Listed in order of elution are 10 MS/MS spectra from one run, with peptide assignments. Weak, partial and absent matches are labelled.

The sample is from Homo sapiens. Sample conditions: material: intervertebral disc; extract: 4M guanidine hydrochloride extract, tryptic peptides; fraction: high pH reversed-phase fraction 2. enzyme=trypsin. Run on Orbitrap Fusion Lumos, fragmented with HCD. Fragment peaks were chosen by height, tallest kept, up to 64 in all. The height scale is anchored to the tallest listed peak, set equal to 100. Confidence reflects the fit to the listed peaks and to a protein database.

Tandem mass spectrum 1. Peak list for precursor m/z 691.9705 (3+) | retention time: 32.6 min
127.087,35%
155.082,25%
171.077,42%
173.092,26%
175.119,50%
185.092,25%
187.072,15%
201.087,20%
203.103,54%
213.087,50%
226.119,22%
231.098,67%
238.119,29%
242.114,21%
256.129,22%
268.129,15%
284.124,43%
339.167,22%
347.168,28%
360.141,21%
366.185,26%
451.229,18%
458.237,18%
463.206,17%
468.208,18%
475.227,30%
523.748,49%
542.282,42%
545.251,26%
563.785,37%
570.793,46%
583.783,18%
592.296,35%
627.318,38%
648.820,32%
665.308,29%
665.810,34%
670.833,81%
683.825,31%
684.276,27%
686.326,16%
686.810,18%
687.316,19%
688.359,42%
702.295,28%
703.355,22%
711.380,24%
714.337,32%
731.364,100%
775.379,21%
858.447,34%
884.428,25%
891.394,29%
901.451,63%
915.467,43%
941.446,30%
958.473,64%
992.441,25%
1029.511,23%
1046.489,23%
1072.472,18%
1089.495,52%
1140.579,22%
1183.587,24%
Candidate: TEESPSAPDAPTC[+57.0215]PK[+43.0058]QC[+57.0215]R
Match probability: 90%
Also possible: none
Fragment assignments:
127.087,35% (?)
155.082,25% (?)
171.077,42% (?)
173.092,26% (?)
175.119,50% (y1)
185.092,25% (?)
187.072,15% (?)
201.087,20% (?)
203.103,54% (a2)
213.087,50% (b2-H2O)
226.119,22% (?)
231.098,67% (b2)
238.119,29% (internal PSA-H2O)
242.114,21% (?)
256.129,22% (internal PSA)
268.129,15% (?)
284.124,43% (internal APD)
339.167,22% (?)
347.168,28% (?)
360.141,21% (b3)
366.185,26% (y5++)
451.229,18% (?)
458.237,18% (?)
463.206,17% (y3)
468.208,18% (internal PSAPD)
475.227,30% (?)
523.748,49% (?)
542.282,42% (?)
545.251,26% (y8++)
563.785,37% (?)
570.793,46% (?)
583.783,18% (?)
592.296,35% (?)
627.318,38% (?)
648.820,32% (?)
665.308,29% (?)
665.810,34% (?)
670.833,81% (?)
683.825,31% (?)
684.276,27% (?)
686.326,16% (?)
686.810,18% (y11++)
687.316,19% (y11++ iso1)
688.359,42% (?)
702.295,28% (b7)
703.355,22% (?)
711.380,24% (?)
714.337,32% (y5-NH3)
731.364,100% (y5)
775.379,21% (?)
858.447,34% (?)
884.428,25% (?)
891.394,29% (y6)
901.451,63% (?)
915.467,43% (?)
941.446,30% (?)
958.473,64% (?)
992.441,25% (y7)
1029.511,23% (?)
1046.489,23% (?)
1072.472,18% (y8-NH3)
1089.495,52% (y8)
1140.579,22% (?)
1183.587,24% (?)

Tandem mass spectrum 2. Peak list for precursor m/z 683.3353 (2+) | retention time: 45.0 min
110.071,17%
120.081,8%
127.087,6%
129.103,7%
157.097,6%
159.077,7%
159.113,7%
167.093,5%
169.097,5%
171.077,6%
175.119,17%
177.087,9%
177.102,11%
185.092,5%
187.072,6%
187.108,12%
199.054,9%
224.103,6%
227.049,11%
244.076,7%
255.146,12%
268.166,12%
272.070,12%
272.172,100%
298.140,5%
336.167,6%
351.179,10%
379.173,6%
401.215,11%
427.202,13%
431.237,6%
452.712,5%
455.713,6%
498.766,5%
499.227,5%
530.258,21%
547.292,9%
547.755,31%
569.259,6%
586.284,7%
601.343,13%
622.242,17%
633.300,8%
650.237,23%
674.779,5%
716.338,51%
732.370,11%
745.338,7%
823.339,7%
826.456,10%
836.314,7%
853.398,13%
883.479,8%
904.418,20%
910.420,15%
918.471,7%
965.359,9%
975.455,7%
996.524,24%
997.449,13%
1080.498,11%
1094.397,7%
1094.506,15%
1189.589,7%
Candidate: VSVPTHPEAVGDAS
Match probability: 80%
Also possible: none of these - 20%
Fragment assignments:
110.071,17% (Imm-H)
120.081,8% (?)
127.087,6% (?)
129.103,7% (?)
157.097,6% (?)
159.077,7% (y2-H2O)
159.113,7% (a2)
167.093,5% (?)
169.097,5% (b2-H2O)
171.077,6% (?)
175.119,17% (?)
177.087,9% (y2)
177.102,11% (?)
185.092,5% (?)
187.072,6% (?)
187.108,12% (b2)
199.054,9% (?)
224.103,6% (?)
227.049,11% (?)
244.076,7% (?)
255.146,12% (?)
268.166,12% (b3-H2O)
272.070,12% (?)
272.172,100% (?)
298.140,5% (?)
336.167,6% (?)
351.179,10% (?)
379.173,6% (?)
401.215,11% (?)
427.202,13% (?)
431.237,6% (?)
452.712,5% (?)
455.713,6% (?)
498.766,5% (?)
499.227,5% (?)
530.258,21% (?)
547.292,9% (?)
547.755,31% (?)
569.259,6% (?)
586.284,7% (?)
601.343,13% (?)
622.242,17% (?)
633.300,8% (?)
650.237,23% (?)
674.779,5% (?)
716.338,51% (?)
732.370,11% (?)
745.338,7% (y8)
823.339,7% (?)
826.456,10% (?)
836.314,7% (?)
853.398,13% (?)
883.479,8% (?)
904.418,20% (?)
910.420,15% (?)
918.471,7% (b9)
965.359,9% (?)
975.455,7% (?)
996.524,24% (?)
997.449,13% (?)
1080.498,11% (y11)
1094.397,7% (?)
1094.506,15% (?)
1189.589,7% (b12)

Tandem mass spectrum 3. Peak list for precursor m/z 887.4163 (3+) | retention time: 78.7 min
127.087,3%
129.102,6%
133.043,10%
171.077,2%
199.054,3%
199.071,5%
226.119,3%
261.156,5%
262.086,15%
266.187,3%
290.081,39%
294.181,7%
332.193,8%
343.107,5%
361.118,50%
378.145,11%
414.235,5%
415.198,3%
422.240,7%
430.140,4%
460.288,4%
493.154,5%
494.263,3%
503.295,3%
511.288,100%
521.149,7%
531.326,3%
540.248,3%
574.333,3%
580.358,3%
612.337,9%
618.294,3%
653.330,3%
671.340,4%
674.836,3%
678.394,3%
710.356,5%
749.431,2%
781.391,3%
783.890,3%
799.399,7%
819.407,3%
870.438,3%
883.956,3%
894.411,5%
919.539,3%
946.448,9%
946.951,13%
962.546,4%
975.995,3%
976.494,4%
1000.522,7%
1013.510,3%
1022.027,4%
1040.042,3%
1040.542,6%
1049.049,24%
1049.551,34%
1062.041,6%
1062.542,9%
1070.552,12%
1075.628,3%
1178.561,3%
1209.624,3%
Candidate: none found

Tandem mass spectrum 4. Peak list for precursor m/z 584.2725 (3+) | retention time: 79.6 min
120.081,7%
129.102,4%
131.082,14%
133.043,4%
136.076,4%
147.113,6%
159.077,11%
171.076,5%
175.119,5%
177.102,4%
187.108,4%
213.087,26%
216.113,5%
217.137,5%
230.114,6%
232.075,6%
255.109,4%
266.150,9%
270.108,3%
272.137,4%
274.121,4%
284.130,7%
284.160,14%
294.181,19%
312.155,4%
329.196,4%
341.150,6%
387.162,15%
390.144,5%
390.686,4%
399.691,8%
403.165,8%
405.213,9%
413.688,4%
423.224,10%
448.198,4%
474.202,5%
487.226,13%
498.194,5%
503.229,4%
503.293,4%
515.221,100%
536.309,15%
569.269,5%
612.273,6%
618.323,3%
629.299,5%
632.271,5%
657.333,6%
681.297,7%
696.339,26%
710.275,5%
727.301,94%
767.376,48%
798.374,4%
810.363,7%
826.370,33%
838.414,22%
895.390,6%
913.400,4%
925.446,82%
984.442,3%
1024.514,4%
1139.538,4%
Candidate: DRDQPN[+0.9840]VSAAC[+57.0215]LEFK
Match probability: 99%
Also possible: none
Fragment assignments:
120.081,7% (Imm-F)
129.102,4% (y1-H2O)
131.082,14% (internal SA-CO)
133.043,4% (Imm-C(cam))
136.076,4% (?)
147.113,6% (y1)
159.077,11% (internal SA)
171.076,5% (?)
175.119,5% (?)
177.102,4% (?)
187.108,4% (internal VS)
213.087,26% (internal PN[+0.9840])
216.113,5% (?)
217.137,5% (?)
230.114,6% (internal SAA)
232.075,6% (internal AC[+57.0215])
255.109,4% (b2-NH3)
266.150,9% (?)
270.108,3% (?)
272.137,4% (b2)
274.121,4% (internal C[+57.0215]L)
284.130,7% (?)
284.160,14% (?)
294.181,19% (y2)
312.155,4% (internal PN[+0.9840]V)
329.196,4% (?)
341.150,6% (?)
387.162,15% (b3)
390.144,5% (internal SAAC[+57.0215])
390.686,4% (?)
399.691,8% (?)
403.165,8% (internal C[+57.0215]LE)
405.213,9% (y3-H2O)
413.688,4% (b7++)
423.224,10% (y3)
448.198,4% (b8-H2O++)
474.202,5% (internal AC[+57.0215]LE)
487.226,13% (a4)
498.194,5% (b4-NH3)
503.229,4% (?)
503.293,4% (?)
515.221,100% (b4)
536.309,15% (y4)
569.269,5% (?)
612.273,6% (b5)
618.323,3% (?)
629.299,5% (?)
632.271,5% (?)
657.333,6% (?)
681.297,7% (?)
696.339,26% (y5)
710.275,5% (b6-NH3)
727.301,94% (b6)
767.376,48% (y6)
798.374,4% (a7)
810.363,7% (?)
826.370,33% (b7)
838.414,22% (y7)
895.390,6% (b8-H2O)
913.400,4% (b8)
925.446,82% (y8)
984.442,3% (b9)
1024.514,4% (y9)
1139.538,4% (y10)

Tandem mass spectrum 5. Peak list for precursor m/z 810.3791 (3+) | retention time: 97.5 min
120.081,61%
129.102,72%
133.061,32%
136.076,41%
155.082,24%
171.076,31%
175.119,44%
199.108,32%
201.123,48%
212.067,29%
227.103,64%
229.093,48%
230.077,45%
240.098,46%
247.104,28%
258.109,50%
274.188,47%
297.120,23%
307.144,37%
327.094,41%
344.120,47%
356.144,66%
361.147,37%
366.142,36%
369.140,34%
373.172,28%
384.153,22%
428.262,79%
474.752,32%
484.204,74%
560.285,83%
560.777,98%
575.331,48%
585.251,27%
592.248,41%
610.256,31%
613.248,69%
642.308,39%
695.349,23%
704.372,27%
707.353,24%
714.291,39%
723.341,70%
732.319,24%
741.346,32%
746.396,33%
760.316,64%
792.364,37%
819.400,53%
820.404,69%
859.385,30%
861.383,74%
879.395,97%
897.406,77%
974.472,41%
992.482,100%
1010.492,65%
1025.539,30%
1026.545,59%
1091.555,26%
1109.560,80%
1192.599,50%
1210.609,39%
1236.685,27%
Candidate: EQQSHLSSIVTPEEQEFVNNN
Match probability: 99%
Also possible: none
Fragment assignments:
120.081,61% (Imm-F)
129.102,72% (?)
133.061,32% (y1)
136.076,41% (?)
155.082,24% (?)
171.076,31% (?)
175.119,44% (?)
199.108,32% (?)
201.123,48% (?)
212.067,29% (?)
227.103,64% (?)
229.093,48% (y2-H2O)
230.077,45% (y2-NH3)
240.098,46% (b2-H2O)
247.104,28% (y2)
258.109,50% (b2)
274.188,47% (?)
297.120,23% (b5-NH3++)
307.144,37% (?)
327.094,41% (?)
344.120,47% (y3-NH3)
356.144,66% (internal PEE)
361.147,37% (y3)
366.142,36% (?)
369.140,34% (b3-NH3)
373.172,28% (?)
384.153,22% (?)
428.262,79% (?)
474.752,32% (?)
484.204,74% (internal PEEQ)
560.285,83% (?)
560.777,98% (?)
575.331,48% (?)
585.251,27% (?)
592.248,41% (b5-H2O)
610.256,31% (b5)
613.248,69% (internal PEEQE)
642.308,39% (?)
695.349,23% (a6)
704.372,27% (?)
707.353,24% (?)
714.291,39% (?)
723.341,70% (b6)
732.319,24% (?)
741.346,32% (?)
746.396,33% (?)
760.316,64% (internal PEEQEF)
792.364,37% (b7-H2O)
819.400,53% (?)
820.404,69% (?)
859.385,30% (?)
861.383,74% (?)
879.395,97% (b8-H2O)
897.406,77% (b8)
974.472,41% (?)
992.482,100% (b9-H2O)
1010.492,65% (b9)
1025.539,30% (?)
1026.545,59% (?)
1091.555,26% (b10-H2O)
1109.560,80% (b10)
1192.599,50% (b11-H2O)
1210.609,39% (b11)
1236.685,27% (?)

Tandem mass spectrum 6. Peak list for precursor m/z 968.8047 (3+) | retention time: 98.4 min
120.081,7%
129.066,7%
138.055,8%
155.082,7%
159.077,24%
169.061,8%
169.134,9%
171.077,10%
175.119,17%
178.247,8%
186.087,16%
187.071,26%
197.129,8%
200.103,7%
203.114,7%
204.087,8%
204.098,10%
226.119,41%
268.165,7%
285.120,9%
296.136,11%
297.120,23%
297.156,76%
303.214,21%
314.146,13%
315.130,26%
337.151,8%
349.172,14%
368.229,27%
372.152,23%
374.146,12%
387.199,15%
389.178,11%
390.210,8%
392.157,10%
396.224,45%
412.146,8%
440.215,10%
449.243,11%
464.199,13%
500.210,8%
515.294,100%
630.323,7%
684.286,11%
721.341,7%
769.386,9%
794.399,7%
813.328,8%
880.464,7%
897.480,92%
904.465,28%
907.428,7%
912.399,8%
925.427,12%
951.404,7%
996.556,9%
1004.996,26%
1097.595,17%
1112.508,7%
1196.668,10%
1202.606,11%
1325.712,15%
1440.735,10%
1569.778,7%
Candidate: DAQGQPQAVPVAGDEN[+0.9840]EVTVPGLDPDRK via the M+1 peak
Match probability: 90%
Also possible: none
Fragment assignments:
120.081,7% (?)
129.066,7% (internal AG)
138.055,8% (?)
155.082,7% (internal PG)
159.077,24% (a2)
169.061,8% (b2-H2O)
169.134,9% (internal VP-CO)
171.077,10% (?)
175.119,17% (?)
178.247,8% (?)
186.087,16% (internal QG)
187.071,26% (b2)
197.129,8% (internal VP)
200.103,7% (internal AQ)
203.114,7% (?)
204.087,8% (?)
204.098,10% (?)
226.119,41% (internal QP)
268.165,7% (internal AVP)
285.120,9% (?)
296.136,11% (?)
297.120,23% (b3-H2O)
297.156,76% (internal PQA)
303.214,21% (y2)
314.146,13% (internal QGQ)
315.130,26% (b3)
337.151,8% (?)
349.172,14% (?)
368.229,27% (?)
372.152,23% (b4)
374.146,12% (?)
387.199,15% (?)
389.178,11% (?)
390.210,8% (?)
392.157,10% (?)
396.224,45% (internal PQAV)
412.146,8% (?)
440.215,10% (internal PVAGD)
449.243,11% (y8++)
464.199,13% (?)
500.210,8% (b5)
515.294,100% (y4)
630.323,7% (y5)
684.286,11% (?)
721.341,7% (?)
769.386,9% (?)
794.399,7% (?)
813.328,8% (?)
880.464,7% (?)
897.480,92% (y8)
904.465,28% (?)
907.428,7% (?)
912.399,8% (?)
925.427,12% (?)
951.404,7% (?)
996.556,9% (y9)
1004.996,26% (y19++)
1097.595,17% (y10)
1112.508,7% (?)
1196.668,10% (y11)
1202.606,11% (y23++)
1325.712,15% (y12)
1440.735,10% (y13)
1569.778,7% (y14)

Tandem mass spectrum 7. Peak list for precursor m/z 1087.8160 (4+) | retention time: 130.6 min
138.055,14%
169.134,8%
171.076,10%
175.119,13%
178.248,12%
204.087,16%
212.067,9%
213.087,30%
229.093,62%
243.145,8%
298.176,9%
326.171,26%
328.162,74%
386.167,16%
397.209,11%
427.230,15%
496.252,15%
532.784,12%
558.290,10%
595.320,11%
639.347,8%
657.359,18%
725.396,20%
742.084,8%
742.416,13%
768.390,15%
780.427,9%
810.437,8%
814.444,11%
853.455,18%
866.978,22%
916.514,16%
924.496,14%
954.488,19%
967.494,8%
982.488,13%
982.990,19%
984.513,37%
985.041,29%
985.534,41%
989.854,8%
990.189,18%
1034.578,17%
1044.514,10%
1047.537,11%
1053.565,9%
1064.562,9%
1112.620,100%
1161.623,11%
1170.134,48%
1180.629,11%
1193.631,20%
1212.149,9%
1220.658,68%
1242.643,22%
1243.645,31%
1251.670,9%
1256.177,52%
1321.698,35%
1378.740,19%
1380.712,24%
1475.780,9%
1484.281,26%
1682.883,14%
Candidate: NNVVSVNKEPVAEPDIMATN[+0.9840]GVVHVITNVLQPPANRPQER via the M+1 peak
Match probability: 85%
Also possible: none of these - 15%
Fragment assignments:
138.055,14% (?)
169.134,8% (?)
171.076,10% (?)
175.119,13% (y1)
178.248,12% (?)
204.087,16% (?)
212.067,9% (b2-NH3)
213.087,30% (internal PD)
229.093,62% (b2)
243.145,8% (internal NK)
298.176,9% (?)
326.171,26% (internal EPV)
328.162,74% (b3)
386.167,16% (?)
397.209,11% (internal EPVA)
427.230,15% (b4)
496.252,15% (b5-H2O)
532.784,12% (y9++)
558.290,10% (?)
595.320,11% (b6-H2O)
639.347,8% (?)
657.359,18% (?)
725.396,20% (?)
742.084,8% (y20+++)
742.416,13% (y20+++ iso1)
768.390,15% (?)
780.427,9% (y21+++)
810.437,8% (y14++)
814.444,11% (?)
853.455,18% (?)
866.978,22% (y15++)
916.514,16% (y16++)
924.496,14% (?)
954.488,19% (b18++)
967.494,8% (?)
982.488,13% (?)
982.990,19% (?)
984.513,37% (b9)
985.041,29% (y17++)
985.534,41% (y17++ iso1)
989.854,8% (y27+++)
990.189,18% (y27+++ iso1)
1034.578,17% (y18++)
1044.514,10% (?)
1047.537,11% (y9-NH3)
1053.565,9% (?)
1064.562,9% (y9)
1112.620,100% (y20++)
1161.623,11% (y21-NH3++)
1170.134,48% (y21++)
1180.629,11% (b11)
1193.631,20% (?)
1212.149,9% (y22-NH3++)
1220.658,68% (y22++)
1242.643,22% (?)
1243.645,31% (?)
1251.670,9% (b12)
1256.177,52% (y23++)
1321.698,35% (y24++)
1378.740,19% (?)
1380.712,24% (b13)
1475.780,9% (?)
1484.281,26% (y27++)
1682.883,14% (?)

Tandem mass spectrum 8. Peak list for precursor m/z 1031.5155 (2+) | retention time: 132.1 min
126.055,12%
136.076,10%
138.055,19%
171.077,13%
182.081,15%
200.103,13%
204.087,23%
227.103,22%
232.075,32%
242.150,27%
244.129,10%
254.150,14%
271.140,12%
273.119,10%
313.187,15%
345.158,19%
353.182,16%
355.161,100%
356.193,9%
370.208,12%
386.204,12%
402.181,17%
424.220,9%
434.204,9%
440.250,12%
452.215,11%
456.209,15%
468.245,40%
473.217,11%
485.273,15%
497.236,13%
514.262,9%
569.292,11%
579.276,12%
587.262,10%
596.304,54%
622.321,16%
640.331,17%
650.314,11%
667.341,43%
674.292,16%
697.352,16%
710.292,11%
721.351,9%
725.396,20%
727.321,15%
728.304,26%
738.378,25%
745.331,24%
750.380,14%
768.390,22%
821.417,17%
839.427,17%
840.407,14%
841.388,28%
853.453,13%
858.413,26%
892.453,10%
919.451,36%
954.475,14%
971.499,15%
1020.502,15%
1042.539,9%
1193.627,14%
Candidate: AC[+57.0215]LQNSAIIATPEQLQAAY
Match probability: 99%
Also possible: none
Fragment assignments:
126.055,12% (?)
136.076,10% (Imm-Y)
138.055,19% (?)
171.077,13% (?)
182.081,15% (y1)
200.103,13% (?)
204.087,23% (?)
227.103,22% (?)
232.075,32% (b2)
242.150,27% (?)
244.129,10% (?)
254.150,14% (?)
271.140,12% (internal QAA)
273.119,10% (internal NSA)
313.187,15% (internal LQA)
345.158,19% (b3)
353.182,16% (?)
355.161,100% (internal PEQ)
356.193,9% (internal LQN)
370.208,12% (internal QLQ)
386.204,12% (internal NSAI)
402.181,17% (internal C[+57.0215]LQ)
424.220,9% (?)
434.204,9% (y4-H2O)
440.250,12% (?)
452.215,11% (y4)
456.209,15% (internal TPEQ)
468.245,40% (internal PEQL)
473.217,11% (b4)
485.273,15% (?)
497.236,13% (?)
514.262,9% (?)
569.292,11% (?)
579.276,12% (?)
587.262,10% (b5)
596.304,54% (internal PEQLQ)
622.321,16% (?)
640.331,17% (?)
650.314,11% (?)
667.341,43% (internal PEQLQA)
674.292,16% (b6)
697.352,16% (?)
710.292,11% (?)
721.351,9% (?)
725.396,20% (?)
727.321,15% (b7-H2O)
728.304,26% (b7-NH3)
738.378,25% (?)
745.331,24% (b7)
750.380,14% (?)
768.390,22% (?)
821.417,17% (?)
839.427,17% (?)
840.407,14% (b8-H2O)
841.388,28% (b8-NH3)
853.453,13% (?)
858.413,26% (b8)
892.453,10% (?)
919.451,36% (y8)
954.475,14% (b9-NH3)
971.499,15% (b9)
1020.502,15% (y9)
1042.539,9% (b10)
1193.627,14% (?)

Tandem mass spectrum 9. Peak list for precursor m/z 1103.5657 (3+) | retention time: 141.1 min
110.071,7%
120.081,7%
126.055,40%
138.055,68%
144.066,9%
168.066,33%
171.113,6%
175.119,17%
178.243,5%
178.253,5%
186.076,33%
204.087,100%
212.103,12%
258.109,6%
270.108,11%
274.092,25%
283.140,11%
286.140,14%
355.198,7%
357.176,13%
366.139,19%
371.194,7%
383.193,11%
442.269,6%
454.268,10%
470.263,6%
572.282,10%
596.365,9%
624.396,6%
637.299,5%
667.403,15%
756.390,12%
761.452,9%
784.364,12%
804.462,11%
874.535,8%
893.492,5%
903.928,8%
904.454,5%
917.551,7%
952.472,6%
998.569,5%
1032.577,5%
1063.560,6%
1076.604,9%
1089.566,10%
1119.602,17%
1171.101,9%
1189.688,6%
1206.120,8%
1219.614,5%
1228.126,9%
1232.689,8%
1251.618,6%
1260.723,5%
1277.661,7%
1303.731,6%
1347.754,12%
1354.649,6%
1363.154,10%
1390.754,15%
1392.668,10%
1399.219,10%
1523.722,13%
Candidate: VADALTNAVAHVDDMPNALSALSDLHAHK[+43.0058]LR
Match probability: 85%
Also possible: none of these - 15%
Fragment assignments:
110.071,7% (Imm-H)
120.081,7% (?)
126.055,40% (?)
138.055,68% (?)
144.066,9% (?)
168.066,33% (?)
171.113,6% (b2)
175.119,17% (y1)
178.243,5% (?)
178.253,5% (?)
186.076,33% (?)
204.087,100% (?)
212.103,12% (?)
258.109,6% (internal ADA)
270.108,11% (?)
274.092,25% (?)
283.140,11% (internal PNA)
286.140,14% (b3)
355.198,7% (?)
357.176,13% (b4)
366.139,19% (?)
371.194,7% (internal ADAL)
383.193,11% (?)
442.269,6% (a5)
454.268,10% (?)
470.263,6% (b5)
572.282,10% (?)
596.365,9% (y4)
624.396,6% (?)
637.299,5% (?)
667.403,15% (y5)
756.390,12% (b8)
761.452,9% (?)
784.364,12% (?)
804.462,11% (y6)
874.535,8% (?)
893.492,5% (y16++)
903.928,8% (?)
904.454,5% (?)
917.551,7% (y7)
952.472,6% (?)
998.569,5% (?)
1032.577,5% (y8)
1063.560,6% (b11)
1076.604,9% (?)
1089.566,10% (?)
1119.602,17% (y9)
1171.101,9% (?)
1189.688,6% (?)
1206.120,8% (?)
1219.614,5% (?)
1228.126,9% (?)
1232.689,8% (y10)
1251.618,6% (?)
1260.723,5% (?)
1277.661,7% (b13)
1303.731,6% (y11)
1347.754,12% (?)
1354.649,6% (?)
1363.154,10% (?)
1390.754,15% (y12)
1392.668,10% (b14)
1399.219,10% (?)
1523.722,13% (b15)

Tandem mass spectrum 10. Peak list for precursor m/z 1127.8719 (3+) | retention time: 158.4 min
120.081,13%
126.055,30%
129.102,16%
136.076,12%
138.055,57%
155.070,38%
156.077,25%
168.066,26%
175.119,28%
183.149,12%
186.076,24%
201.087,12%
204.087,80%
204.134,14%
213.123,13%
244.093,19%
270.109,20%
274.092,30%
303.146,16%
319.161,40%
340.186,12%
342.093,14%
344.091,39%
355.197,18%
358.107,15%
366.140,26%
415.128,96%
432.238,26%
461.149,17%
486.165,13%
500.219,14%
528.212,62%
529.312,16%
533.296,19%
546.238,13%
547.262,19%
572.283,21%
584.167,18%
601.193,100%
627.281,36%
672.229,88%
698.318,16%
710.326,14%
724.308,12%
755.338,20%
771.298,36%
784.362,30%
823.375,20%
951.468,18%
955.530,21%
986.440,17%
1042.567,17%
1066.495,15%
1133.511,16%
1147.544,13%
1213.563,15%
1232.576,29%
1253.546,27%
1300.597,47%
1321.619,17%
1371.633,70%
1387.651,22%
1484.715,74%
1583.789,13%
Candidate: TDC[+57.0215]PIHVYFVLDTSESVTM[+15.9949]QSPTDILLFH
Match probability: 90%
Also possible: none
Fragment assignments:
120.081,13% (Imm-F)
126.055,30% (?)
129.102,16% (?)
136.076,12% (Imm-Y)
138.055,57% (?)
155.070,38% (?)
156.077,25% (y1)
168.066,26% (?)
175.119,28% (?)
183.149,12% (?)
186.076,24% (?)
201.087,12% (?)
204.087,80% (?)
204.134,14% (?)
213.123,13% (?)
244.093,19% (?)
270.109,20% (?)
274.092,30% (?)
303.146,16% (y2)
319.161,40% (?)
340.186,12% (?)
342.093,14% (?)
344.091,39% (?)
355.197,18% (?)
358.107,15% (?)
366.140,26% (?)
415.128,96% (?)
432.238,26% (?)
461.149,17% (?)
486.165,13% (?)
500.219,14% (?)
528.212,62% (?)
529.312,16% (y4)
533.296,19% (?)
546.238,13% (?)
547.262,19% (?)
572.283,21% (?)
584.167,18% (?)
601.193,100% (?)
627.281,36% (?)
672.229,88% (?)
698.318,16% (?)
710.326,14% (?)
724.308,12% (b6)
755.338,20% (?)
771.298,36% (?)
784.362,30% (?)
823.375,20% (b7)
951.468,18% (?)
955.530,21% (y8)
986.440,17% (b8)
1042.567,17% (y9)
1066.495,15% (?)
1133.511,16% (b9)
1147.544,13% (?)
1213.563,15% (?)
1232.576,29% (b10)
1253.546,27% (?)
1300.597,47% (?)
1321.619,17% (?)
1371.633,70% (?)
1387.651,22% (?)
1484.715,74% (?)
1583.789,13% (?)